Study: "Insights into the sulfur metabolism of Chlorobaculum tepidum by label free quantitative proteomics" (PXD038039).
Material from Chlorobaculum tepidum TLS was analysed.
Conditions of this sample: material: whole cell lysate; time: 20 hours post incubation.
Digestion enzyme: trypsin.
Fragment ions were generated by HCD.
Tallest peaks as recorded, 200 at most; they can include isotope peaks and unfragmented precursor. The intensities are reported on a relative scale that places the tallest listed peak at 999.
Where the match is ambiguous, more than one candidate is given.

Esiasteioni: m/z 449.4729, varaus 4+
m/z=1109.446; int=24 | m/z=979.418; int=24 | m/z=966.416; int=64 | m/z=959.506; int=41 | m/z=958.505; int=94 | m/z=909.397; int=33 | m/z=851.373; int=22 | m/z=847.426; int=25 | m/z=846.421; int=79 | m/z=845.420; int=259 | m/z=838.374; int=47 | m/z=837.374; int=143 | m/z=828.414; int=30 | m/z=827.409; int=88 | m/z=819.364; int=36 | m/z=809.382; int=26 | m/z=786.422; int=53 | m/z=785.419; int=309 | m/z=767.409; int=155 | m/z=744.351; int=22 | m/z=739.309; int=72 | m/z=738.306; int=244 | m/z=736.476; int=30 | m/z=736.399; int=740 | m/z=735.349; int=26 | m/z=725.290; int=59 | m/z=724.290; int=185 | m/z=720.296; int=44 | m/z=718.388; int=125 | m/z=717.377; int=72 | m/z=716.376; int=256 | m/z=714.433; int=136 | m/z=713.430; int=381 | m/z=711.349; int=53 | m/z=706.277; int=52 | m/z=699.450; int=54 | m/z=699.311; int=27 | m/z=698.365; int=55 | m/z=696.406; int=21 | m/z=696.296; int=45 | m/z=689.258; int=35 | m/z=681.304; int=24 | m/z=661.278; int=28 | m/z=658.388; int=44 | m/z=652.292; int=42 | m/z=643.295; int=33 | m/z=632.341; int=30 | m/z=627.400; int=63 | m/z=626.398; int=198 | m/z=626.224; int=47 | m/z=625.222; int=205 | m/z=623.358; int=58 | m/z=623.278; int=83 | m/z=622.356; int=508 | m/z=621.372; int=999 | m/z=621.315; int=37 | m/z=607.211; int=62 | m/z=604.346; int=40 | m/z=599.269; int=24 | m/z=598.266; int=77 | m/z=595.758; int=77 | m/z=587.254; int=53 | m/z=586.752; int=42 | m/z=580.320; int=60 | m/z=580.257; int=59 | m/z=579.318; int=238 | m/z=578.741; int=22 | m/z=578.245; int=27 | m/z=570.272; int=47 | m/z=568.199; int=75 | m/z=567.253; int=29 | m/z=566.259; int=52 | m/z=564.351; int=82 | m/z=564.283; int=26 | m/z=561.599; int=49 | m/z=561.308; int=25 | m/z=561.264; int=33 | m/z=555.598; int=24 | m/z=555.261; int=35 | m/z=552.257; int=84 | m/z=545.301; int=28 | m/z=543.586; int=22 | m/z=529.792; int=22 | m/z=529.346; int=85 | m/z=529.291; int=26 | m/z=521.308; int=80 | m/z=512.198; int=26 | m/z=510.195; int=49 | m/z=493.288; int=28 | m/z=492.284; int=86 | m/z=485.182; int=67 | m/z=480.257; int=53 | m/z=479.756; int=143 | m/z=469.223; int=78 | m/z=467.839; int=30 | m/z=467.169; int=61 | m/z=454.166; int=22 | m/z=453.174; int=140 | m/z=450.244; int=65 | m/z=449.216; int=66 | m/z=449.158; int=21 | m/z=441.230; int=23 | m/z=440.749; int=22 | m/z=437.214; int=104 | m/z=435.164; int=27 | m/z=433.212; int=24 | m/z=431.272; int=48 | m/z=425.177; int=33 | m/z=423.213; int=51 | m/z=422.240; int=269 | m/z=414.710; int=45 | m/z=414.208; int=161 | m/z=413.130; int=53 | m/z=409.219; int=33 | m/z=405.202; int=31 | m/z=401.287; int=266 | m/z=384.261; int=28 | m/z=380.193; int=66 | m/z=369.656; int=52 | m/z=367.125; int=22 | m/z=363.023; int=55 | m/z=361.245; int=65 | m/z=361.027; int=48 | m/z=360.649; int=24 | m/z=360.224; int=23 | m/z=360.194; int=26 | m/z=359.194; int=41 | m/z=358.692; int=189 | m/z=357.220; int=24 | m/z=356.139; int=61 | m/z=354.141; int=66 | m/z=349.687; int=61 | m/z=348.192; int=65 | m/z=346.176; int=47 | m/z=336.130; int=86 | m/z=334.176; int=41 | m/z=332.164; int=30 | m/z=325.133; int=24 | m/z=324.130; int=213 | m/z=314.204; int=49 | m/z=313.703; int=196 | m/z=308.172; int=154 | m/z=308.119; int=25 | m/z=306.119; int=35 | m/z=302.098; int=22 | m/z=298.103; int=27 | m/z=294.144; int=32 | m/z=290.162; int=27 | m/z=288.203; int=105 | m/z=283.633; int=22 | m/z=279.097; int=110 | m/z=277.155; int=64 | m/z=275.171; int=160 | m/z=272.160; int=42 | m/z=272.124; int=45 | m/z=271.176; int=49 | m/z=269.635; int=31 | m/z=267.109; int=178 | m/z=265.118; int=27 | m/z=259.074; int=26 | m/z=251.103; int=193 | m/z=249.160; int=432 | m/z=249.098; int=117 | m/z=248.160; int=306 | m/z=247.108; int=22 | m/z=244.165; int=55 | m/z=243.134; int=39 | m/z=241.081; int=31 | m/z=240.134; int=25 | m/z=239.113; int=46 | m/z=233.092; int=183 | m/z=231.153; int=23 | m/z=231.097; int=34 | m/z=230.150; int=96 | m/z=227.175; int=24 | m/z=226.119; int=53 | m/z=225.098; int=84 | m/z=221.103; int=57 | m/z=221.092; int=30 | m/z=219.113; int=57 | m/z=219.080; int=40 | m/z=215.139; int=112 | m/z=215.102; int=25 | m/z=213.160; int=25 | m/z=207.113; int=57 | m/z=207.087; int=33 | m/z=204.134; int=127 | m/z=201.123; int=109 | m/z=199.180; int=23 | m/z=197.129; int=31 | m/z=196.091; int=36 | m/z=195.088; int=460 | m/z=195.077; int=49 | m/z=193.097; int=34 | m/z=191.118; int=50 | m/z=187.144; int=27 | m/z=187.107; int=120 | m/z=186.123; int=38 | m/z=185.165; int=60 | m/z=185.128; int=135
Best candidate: LGHEEGDVIEHSMITK
Confidence in the match: 99%
Mods: none | Molecular formula: C76H123N21O27S | Calculated monoisotopic mass: 1793.8618 Da | Error: +0.4 ppm | Explained intensity: 30% | Cleavages seen: 13 of 15 | Protein's organism: Chlorobaculum tepidum | Residues whose order the peaks leave open: G2-H3, T15-K16
Explained peaks:
b4++ 219.11
y2-H2O 230.15
y2-H2O isotope 231.15
y2 248.16
int. GDV 272.12
b5++ 283.63
y5++ 290.16
int. EGD 302.10
int. GHE-H2O 306.12
b3 308.17
int. GHE 324.13
int. GHE isotope 325.13
int. SMI 332.16
int. EHS-H2O 336.13
y6-H2O++ 349.69
int. EHS 354.14
int. HSM 356.14
y6++ 358.69
y6++ isotope 359.19
b7-H2O++ 360.65
y3 361.25
b7++ 369.66
int. IEH 380.19
a4 409.22
y7-H2O++ 414.21
y7-H2O++ isotope 414.71
y7++ 423.21
int. SMIT 433.21
b4 437.21
int. GHEE 453.17
int. HSMI 469.22
y8++ 479.76
y8++ isotope 480.26
int. EHSM 485.18
y4 492.28
y4 isotope 493.29
y9++ 529.29
y9++ isotope 529.79
y15+++ 561.26
y5-H2O 561.31
y15+++ isotope 561.60
b5 566.26
y5 579.32
y5 isotope 580.32
b6 623.28
b12-H2O++ 643.30
y6-H2O 698.37
y6 716.38
y6 isotope 717.38
b7-H2O 720.30
y13-H2O++ 735.35
b7 738.31
b7 isotope 739.31
y13++ 744.35
a8 809.38
b8-H2O 819.36
y7-H2O 827.41
y7-H2O isotope 828.41
b8 837.37
b8 isotope 838.37
y7 845.42
y7 isotope 846.42
y7 2nd isotope 847.43
y8 958.51
y8 isotope 959.51
Looks chimeric with: AISPQILR, 2+, precursor 449.28. Ions: b2 185.13, b3 272.16, y2 288.20, y3 401.29, y4 529.35, y5 626.40, y6 713.43